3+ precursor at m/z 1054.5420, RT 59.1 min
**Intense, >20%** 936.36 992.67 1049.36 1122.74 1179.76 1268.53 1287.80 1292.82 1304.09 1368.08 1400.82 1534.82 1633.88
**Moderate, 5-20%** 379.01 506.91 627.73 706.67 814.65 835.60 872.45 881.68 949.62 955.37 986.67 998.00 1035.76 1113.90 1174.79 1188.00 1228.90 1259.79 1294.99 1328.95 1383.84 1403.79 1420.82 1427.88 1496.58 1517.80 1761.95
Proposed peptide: AVEQKAC[Carbamidomethyl]NC[Carbamidomethyl]LLLKVNQIGSVTESIQAC[Carbamidomethyl]K
Estimated probability: 99%
Modified residues: carbamidomethylation on C7, carbamidomethylation on C9 and carbamidomethylation on C27
Formula: C132H229N39O44S3
Monoisotopic mass: 3160.6043 Da
Cleavages seen: 18 of 27
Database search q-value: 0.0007
Source protein: Beta-enolase (ENO3, A0ABM5EJR9)
Observed mass: 3160.604 Da
Residues the ladder does not order: A1-V2, E3-Q4, C7-L10, S23-I24, Q25-K28
Ions assigned: b6 (627.73); y6 (706.67); b14^2+ (814.65); y7 (835.60); y16^2+ (881.68); y26^3+ (998.00); y9 (1035.76); b20^2+ (1113.90); y10 (1122.74); b10 (1174.79); y11 (1179.76); b22^2+ (1228.90); y22^2+ (1268.53); b11 (1287.80); y12 (1292.82); y23-18^2+ (1294.99); y23^2+ (1304.09); b24^2+ (1328.95); y24^2+ (1368.08); b12-17 or b25-18^2+ (1383.84); b12 (1400.82); y13-17 (1403.79); y13 (1420.82); y26^2+ (1496.58); y14-17 (1517.80); y14 (1534.82); y15 (1633.88); y16 (1761.95)

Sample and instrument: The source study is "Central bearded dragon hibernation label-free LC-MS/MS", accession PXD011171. Organism(s): Pogona vitticeps. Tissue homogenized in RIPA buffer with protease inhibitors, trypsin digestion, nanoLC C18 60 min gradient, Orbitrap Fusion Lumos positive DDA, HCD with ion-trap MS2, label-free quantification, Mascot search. Digestion was done with trypsin. Source instrument: Orbitrap Fusion Lumos. Fragment m/z values are accurate only to about 0.5.